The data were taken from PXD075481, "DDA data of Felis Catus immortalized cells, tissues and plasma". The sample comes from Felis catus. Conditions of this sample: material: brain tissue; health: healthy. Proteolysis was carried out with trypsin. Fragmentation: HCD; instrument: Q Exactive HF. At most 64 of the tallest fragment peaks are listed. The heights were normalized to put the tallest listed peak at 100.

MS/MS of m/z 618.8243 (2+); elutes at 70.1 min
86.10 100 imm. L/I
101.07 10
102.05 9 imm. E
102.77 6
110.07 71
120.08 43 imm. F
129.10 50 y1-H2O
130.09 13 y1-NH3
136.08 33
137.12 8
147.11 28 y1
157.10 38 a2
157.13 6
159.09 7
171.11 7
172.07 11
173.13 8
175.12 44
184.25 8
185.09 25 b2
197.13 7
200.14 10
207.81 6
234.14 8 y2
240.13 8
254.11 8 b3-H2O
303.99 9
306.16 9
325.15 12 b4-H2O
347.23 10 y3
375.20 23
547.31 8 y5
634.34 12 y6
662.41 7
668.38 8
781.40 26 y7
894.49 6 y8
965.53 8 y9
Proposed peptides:
#1 SPSALFSAELSK - 0.99
Chemical formula: C55H89N13O19
Share of listed intensity explained: 57%
Bonds covered: 9 of 11
Observed mass: 1235.634 Da